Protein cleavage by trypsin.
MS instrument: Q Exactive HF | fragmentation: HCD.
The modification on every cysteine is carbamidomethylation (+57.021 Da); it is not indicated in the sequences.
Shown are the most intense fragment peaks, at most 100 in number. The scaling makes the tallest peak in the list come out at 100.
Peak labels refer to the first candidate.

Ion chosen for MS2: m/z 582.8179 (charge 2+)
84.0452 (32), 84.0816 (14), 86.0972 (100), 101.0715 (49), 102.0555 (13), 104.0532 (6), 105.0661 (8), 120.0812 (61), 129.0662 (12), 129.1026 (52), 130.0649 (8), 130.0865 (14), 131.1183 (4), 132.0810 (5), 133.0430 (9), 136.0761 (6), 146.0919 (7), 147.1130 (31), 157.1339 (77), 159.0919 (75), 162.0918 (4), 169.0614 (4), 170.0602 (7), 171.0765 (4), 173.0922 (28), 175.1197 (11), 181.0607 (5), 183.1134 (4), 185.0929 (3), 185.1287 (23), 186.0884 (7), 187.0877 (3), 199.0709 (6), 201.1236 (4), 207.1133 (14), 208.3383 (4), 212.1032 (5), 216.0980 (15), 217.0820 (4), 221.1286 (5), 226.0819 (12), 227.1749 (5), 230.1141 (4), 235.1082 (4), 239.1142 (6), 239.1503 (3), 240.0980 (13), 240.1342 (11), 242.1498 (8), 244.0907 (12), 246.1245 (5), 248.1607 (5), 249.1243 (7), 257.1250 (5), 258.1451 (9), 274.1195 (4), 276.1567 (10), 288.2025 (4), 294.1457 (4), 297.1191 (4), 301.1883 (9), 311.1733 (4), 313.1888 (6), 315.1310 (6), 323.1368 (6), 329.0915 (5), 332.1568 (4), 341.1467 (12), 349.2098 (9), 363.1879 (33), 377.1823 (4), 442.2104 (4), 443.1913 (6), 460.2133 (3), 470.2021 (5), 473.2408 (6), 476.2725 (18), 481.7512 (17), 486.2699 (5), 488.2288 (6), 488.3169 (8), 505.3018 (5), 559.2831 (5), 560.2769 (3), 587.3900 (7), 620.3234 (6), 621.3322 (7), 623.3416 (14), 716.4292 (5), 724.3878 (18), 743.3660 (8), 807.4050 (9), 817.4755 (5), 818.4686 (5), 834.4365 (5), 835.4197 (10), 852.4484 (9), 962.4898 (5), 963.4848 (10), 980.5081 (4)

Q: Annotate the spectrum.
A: 84.0452: imm(E-H2O), 84.0816: imm(K-NH3), 86.0972: imm(L/I), 101.0715: imm(Q), 102.0555: imm(E), 120.0812: imm(F), 129.1026: y1-H2O, 130.0865: y1-NH3, 147.1130: y1, 157.1339: a2, 185.1287: b2, 258.1451: y2-H2O, 276.1567: y2, 313.1888: b3, 363.1879: y3, 377.1823: internal QTF, 476.2725: y4, 481.7512: y8-H2O++, 623.3416: y5, 724.3878: y6, 834.4365: y7-H2O, 835.4197: y7-NH3, 852.4484: y7, 962.4898: y8-H2O, 963.4848: y8-NH3, 980.5081: y8

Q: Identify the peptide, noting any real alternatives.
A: ALQQTFLSEK
Confidence: 99%
Another precursor seems to contribute: EGCTEVSLLR/2 at m/z 582.29, with 175.1197: y1, 288.2025: y2, 488.3169: y4, 587.3900: y5, 716.4292: y6, 817.4755: y7